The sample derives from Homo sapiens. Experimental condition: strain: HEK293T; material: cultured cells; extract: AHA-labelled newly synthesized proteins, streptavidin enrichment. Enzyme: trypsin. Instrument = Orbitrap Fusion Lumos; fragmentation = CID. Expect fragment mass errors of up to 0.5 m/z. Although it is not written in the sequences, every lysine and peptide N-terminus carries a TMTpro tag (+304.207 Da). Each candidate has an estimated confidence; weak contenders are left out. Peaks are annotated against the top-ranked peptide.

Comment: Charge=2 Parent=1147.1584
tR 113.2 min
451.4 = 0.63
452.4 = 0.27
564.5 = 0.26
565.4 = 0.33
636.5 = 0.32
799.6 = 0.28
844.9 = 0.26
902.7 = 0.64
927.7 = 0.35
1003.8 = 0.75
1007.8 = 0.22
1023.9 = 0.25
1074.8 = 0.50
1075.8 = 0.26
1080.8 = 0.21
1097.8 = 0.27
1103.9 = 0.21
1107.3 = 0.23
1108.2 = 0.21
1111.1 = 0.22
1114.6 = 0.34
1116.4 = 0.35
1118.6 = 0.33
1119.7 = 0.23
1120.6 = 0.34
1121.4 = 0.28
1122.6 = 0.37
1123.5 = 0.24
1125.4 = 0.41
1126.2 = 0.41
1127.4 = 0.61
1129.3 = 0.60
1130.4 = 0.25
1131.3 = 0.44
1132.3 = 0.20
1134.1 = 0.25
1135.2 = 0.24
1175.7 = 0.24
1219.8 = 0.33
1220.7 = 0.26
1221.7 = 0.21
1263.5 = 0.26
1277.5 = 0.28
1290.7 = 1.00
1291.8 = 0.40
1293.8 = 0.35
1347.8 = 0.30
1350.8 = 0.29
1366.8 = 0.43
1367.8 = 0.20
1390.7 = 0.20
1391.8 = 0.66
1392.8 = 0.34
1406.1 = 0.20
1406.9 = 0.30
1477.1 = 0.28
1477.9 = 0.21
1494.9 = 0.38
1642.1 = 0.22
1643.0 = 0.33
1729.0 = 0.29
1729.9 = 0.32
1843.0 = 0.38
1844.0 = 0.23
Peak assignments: y1 451.4; y2 564.5; y5 902.7; y6 1003.8; y7 1118.6; y8 1219.8; y9 1366.8; y10 1494.9; y12 1729.0; b2 565.4; b3 636.5; b4 799.6; b5 927.7; b6 1074.8; b7 1175.7; b8 1290.7; b9 1391.8; b13 1843.0; b6 M+1 1075.8; y7 M+1 1119.7; y8 M+1 1220.7; b8 M+1 1291.8; y9 M+1 1367.8; b9 M+1 1392.8; b13 M+1 1844.0
Proposed sequence: FIAYQFTDTPLQIK (99%)
PTMs: only the fixed ones
Precursor mass error: +0.3 ppm
Source protein: Transcription elongation factor SPT5 (SUPT5H, O00267)
Species: Homo sapiens
Observed mass: 2292.302 Da